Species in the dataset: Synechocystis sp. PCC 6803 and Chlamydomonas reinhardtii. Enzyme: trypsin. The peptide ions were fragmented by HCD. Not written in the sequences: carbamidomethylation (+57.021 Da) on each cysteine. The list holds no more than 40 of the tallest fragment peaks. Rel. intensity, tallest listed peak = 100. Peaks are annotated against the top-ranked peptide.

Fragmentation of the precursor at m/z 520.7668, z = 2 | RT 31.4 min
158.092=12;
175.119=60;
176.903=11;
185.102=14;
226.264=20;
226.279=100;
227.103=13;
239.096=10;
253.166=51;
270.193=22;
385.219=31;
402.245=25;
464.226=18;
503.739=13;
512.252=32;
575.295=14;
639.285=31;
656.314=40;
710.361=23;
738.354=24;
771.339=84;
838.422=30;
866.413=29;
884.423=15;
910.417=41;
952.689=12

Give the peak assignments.
771.339 is y5; 175.119 is y1; 253.166 is b2-NH3; 910.417 is y6-NH3; 656.314 is y4; 512.252 is precursor-NH3^2; 639.285 is y4-NH3; 385.219 is b3; 838.422 is a6; 866.413 is b6; 738.354 is b5; 710.361 is a5; 270.193 is b2; 464.226 is y6^2; 575.295 is b4; 158.092 is y1-NH3

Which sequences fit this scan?
IRDW[+3.9949]YQR (good, 90%)

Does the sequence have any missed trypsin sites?
Missed cleavages: 1; C-terminal to R2.

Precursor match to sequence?
Error in ppm: -0.8 (calculated m/z 520.7672).

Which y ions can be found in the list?
y1, y4, y5 and y6.

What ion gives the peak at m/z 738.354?
The ion at m/z 738.354 is b5, corresponding to the first 5 residues (IRDWY), charge 1+.